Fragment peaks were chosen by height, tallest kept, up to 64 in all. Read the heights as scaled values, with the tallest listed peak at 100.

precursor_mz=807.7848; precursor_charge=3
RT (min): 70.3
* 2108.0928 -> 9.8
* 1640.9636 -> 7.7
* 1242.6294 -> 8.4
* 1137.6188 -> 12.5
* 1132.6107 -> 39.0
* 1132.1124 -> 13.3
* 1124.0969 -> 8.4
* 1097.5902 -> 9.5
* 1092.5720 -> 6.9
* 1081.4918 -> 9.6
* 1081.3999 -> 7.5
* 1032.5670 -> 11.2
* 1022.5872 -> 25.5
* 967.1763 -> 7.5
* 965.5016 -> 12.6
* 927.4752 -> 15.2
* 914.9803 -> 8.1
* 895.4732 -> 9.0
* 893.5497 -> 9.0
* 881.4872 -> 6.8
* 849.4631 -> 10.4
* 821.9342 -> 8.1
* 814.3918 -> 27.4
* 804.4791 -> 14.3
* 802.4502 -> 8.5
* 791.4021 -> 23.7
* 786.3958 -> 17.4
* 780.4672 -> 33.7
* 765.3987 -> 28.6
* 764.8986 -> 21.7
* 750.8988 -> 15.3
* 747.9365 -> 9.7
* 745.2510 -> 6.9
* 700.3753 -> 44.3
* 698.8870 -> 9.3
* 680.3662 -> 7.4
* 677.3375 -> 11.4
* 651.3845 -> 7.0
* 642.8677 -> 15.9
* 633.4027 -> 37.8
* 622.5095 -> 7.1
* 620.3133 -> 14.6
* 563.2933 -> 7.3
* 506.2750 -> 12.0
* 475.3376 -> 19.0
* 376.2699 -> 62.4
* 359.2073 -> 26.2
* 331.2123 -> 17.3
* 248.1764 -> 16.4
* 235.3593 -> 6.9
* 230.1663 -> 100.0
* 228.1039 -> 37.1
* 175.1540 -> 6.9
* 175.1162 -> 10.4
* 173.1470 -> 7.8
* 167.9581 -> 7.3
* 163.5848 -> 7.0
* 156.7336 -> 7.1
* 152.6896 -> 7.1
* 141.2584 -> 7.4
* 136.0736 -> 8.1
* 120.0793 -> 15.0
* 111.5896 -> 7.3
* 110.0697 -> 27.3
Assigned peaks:
110.0697	immonium H
120.0793	immonium F
230.1663	cleaved tag
331.2123	a(1)
359.2073	b(1)
376.2699	y(1)
475.3376	y(2)
506.2750	b(2)
563.2933	b(3)
620.3133	b(4)
633.4027	y(4)
642.8677	b(8)++
677.3375	b(5)
700.3753	b(9)++
747.9365	y(9)++
764.8986	b(10)++
765.3987	b(10)++ 13C
780.4672	y(5)
786.3958	a(6)
804.4791	y(10)++
814.3918	b(6)
893.5497	y(6)
927.4752	b(7)
965.5016	b(14)-NH3++
1022.5872	y(7)
1137.6188	y(8)
Assignment: [TMT6plex]-EFGGGHIK[TMT6plex]DELFGTVK[TMT6plex] [99%]
Modified residues: a TMT 6/10/11-plex tag on the N-terminus, a TMT 6/10/11-plex tag on K8 and a TMT 6/10/11-plex tag on K16
Molecular formula: C103[13C]12H180N23[15N]3O30
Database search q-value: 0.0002
Taxon: Mus musculus

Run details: Sampled organism(s): Mus musculus. Experimental condition: run type: fraction series; material: striatum; mixed conditions: vehicle + L-dopa and sitagliptin + L-dopa; fraction: fraction 11. The peptides result from digestion with trypsin. Which instrument and fragmentation? Orbitrap Exploris 240 and HCD.